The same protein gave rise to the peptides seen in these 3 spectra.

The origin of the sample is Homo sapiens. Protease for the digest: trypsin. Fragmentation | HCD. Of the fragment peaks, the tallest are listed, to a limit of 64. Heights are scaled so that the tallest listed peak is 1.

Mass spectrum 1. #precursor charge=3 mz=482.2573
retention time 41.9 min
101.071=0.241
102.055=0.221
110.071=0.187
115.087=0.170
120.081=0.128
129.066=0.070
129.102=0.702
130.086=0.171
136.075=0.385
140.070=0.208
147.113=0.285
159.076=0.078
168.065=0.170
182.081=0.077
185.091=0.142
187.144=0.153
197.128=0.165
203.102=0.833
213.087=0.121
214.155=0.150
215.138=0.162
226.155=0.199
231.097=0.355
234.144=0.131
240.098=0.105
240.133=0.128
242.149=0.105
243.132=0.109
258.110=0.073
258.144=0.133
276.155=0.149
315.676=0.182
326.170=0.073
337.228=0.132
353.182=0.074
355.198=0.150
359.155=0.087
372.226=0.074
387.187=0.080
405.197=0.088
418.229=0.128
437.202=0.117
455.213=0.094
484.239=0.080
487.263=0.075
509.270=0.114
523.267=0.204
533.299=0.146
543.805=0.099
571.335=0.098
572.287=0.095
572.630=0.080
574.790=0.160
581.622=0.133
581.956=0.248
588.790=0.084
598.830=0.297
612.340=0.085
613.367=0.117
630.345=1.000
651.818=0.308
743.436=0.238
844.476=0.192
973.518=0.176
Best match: TEQLETIPKEEK
Probability: 99%
Alternative assignments: none in contention
Peak labels:
* 630.345 = y5
* 203.102 = y3(2+)
* 129.102 = y1-18
* 231.097 = b2
* 598.830 = y10-18(2+)
* 147.113 = y1
* 101.071 = Q immonium
* 743.436 = y6
* 102.055 = E immonium
* 226.155 = int PK
* 844.476 = y7
* 315.676 = y5(2+)
* 973.518 = y8
* 130.086 = y1-17
* 197.128 = int TI-18
* 215.138 = int TI
* 187.144 = int TI-28
* 214.155 = int QL-28
* 355.198 = int PKE
* 276.155 = y2
* 258.144 = y2-18
* 213.087 = b2-18
* 243.132 = int LE
* 240.098 = int EQ-18
* 242.149 = int QL
* 543.805 = y9(2+)
* 455.213 = b4-17
* 405.197 = y3
* 359.155 = b3
* 612.340 = y5-18
* 387.187 = y3-18
* 484.239 = int PKEE
* 487.263 = y8(2+)
* 258.110 = int EQ

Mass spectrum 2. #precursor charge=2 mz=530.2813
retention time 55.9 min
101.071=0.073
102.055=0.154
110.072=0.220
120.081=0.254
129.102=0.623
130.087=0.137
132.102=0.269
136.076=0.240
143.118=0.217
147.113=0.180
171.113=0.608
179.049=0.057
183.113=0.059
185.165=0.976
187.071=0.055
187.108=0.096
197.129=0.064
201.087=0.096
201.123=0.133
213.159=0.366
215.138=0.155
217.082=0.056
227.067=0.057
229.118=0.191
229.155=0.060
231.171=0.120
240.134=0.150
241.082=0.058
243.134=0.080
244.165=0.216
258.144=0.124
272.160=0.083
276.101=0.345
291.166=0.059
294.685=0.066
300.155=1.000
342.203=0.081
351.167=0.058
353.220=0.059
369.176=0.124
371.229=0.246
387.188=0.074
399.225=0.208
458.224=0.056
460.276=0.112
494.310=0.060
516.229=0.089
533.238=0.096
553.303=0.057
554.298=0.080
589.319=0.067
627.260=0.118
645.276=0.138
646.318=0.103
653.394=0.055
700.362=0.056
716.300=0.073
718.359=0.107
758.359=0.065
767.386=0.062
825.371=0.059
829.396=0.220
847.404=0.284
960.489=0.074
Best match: VLEEEKEAI
Probability: 99%
Alternative assignments: none in contention
Peak labels:
* 185.165 = a2
* 213.159 = b2
* 847.404 = y7
* 132.102 = y1
* 829.396 = y7-18
* 102.055 = E immonium
* 369.176 = int EEK-18
* 460.276 = y4
* 718.359 = y6
* 516.229 = int EEEK
* 342.203 = b3
* 960.489 = y8
* 387.188 = int EEK
* 589.319 = y5
* 458.224 = int EKEA

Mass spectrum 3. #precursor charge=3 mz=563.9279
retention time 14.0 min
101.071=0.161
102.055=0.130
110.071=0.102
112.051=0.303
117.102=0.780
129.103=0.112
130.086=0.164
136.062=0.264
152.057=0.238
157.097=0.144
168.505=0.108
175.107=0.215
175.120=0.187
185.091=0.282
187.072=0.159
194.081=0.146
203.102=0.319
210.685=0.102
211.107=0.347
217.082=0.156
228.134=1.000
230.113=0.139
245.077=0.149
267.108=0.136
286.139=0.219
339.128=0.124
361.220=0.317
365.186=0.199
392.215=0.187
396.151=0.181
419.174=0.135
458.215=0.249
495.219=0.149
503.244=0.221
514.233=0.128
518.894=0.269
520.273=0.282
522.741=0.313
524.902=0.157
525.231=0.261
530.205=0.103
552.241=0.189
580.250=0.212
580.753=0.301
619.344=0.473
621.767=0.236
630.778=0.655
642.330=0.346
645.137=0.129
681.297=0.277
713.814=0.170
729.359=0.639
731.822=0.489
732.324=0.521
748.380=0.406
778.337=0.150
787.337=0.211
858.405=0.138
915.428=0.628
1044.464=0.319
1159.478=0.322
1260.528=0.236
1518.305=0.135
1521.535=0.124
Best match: VQTTTDEGESGSHSVR
Probability: 99%
Alternative assignments: none in contention
Peak labels:
* 228.134 = b2
* 630.778 = y12(2+)
* 729.359 = y7
* 915.428 = y9
* 732.324 = y14(2+)+i
* 731.822 = y14(2+)
* 211.107 = b2-17
* 642.330 = y6
* 1159.478 = y11
* 203.102 = int TT
* 1044.464 = y10
* 361.220 = y3
* 522.741 = y10(2+)
* 580.753 = y11(2+)+i
* 185.091 = int TT-18
* 681.297 = y13(2+)
* 458.215 = y9(2+)
* 621.767 = y12-18(2+)
* 1260.528 = y12
* 175.107 = int TT-28
* 580.250 = y11(2+)
* 787.337 = y15-17(2+)
* 365.186 = y7(2+)
* 175.120 = y1
* 101.071 = Q immonium
* 187.072 = int EG
* 217.082 = int TD
* 245.077 = int DE
* 230.113 = int QT
* 858.405 = y8
* 419.174 = int TTTD
* 102.055 = E immonium
* 514.233 = y10-17(2+)
* 110.071 = H immonium

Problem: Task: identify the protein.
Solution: Microtubule-associated protein 2 (MAP2, P11137).